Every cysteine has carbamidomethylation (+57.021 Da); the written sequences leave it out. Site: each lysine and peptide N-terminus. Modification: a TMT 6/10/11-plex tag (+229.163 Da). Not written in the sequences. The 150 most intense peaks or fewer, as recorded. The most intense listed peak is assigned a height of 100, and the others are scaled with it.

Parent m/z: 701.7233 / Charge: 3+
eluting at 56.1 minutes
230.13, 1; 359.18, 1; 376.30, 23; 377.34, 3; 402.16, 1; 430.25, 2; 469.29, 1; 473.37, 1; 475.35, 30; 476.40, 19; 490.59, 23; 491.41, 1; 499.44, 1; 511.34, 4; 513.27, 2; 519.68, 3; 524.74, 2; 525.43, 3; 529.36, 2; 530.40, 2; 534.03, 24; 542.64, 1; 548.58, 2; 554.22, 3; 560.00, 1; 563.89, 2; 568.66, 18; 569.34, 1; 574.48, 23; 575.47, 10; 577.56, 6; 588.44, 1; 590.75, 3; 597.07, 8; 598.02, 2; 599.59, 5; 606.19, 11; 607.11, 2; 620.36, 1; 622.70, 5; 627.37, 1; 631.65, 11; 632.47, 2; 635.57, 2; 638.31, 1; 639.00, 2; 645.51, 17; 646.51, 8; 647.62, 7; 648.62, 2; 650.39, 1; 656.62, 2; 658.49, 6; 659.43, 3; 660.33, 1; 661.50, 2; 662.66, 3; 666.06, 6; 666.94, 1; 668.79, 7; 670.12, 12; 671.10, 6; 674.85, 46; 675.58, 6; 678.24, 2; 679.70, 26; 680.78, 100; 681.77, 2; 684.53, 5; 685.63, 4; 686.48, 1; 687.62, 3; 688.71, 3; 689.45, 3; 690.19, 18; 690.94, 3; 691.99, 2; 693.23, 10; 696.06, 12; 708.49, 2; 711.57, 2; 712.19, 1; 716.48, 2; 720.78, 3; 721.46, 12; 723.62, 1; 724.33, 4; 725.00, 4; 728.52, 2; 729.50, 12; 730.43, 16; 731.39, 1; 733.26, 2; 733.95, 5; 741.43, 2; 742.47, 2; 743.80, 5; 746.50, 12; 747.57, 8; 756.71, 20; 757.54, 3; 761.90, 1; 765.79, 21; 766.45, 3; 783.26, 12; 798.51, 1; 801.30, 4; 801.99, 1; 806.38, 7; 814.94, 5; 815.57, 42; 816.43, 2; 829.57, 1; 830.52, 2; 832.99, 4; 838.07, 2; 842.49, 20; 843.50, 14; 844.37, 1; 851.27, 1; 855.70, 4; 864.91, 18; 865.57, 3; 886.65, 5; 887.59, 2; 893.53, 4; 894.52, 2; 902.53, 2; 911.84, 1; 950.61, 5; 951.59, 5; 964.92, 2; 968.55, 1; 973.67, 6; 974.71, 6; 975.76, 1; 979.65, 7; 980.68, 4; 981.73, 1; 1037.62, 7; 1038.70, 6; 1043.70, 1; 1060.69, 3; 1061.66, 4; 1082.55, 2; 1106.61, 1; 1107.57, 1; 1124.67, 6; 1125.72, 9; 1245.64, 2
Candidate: AEVEALHSSGM[Oxidation]TAVVK (99%)
Modifications: oxidation on M11 | Chemical formula: C85[13C]8H157N21[15N]2O29S | Theoretical neutral mass: 2102.1447 Da | Error: +1.6 ppm | Intensity explained: 38% | Backbone bonds with an ion: 12 of 15 | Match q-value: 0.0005 | Organism: Homo sapiens
Fragment annotation: [(376.30, "y1+"), (377.34, "y1+ isotope"), (475.35, "y2+"), (490.59, "b7++"), (511.34, "b3-H2O+"), (529.36, "b3+"), (534.03, "b8++"), (574.48, "y3+"), (575.47, "y3+ isotope"), (606.19, "b10++"), (631.65, "y10++"), (645.51, "y4+"), (646.51, "y4+ isotope"), (658.49, "b4+"), (659.43, "b4+ isotope"), (679.70, "b11++"), (696.06, "p-H2O+++"), (728.52, "y5-H2O+"), (729.50, "b5+ or y5-NH3+"), (746.50, "y5+"), (747.57, "y5+ isotope"), (765.79, "b13++"), (814.94, "b14++"), (842.49, "b6+"), (864.91, "b15++"), (893.53, "y6+"), (894.52, "y6+ isotope"), (950.61, "y7+"), (979.65, "b7+"), (980.68, "b7+ isotope"), (1037.62, "y8+"), (1038.70, "y8+ isotope"), (1124.67, "y9+")]

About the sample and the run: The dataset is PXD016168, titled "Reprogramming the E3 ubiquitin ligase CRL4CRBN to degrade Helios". The sample analysed here came from Homo sapiens. The sample: run type: fraction series; strain: Jurkat; material: cells; health: T-cell acute lymphoblastic leukemia cell line; time: 4 hours; tmt channels: vehicle (DMSO) x3, ALV1 1 µM, ALV2 1 µM; fraction: 22. Proteins were digested with trypsin. Fragmentation by CID; spectra measured on Orbitrap Fusion Lumos. Fragment m/z values are accurate only to about 0.5.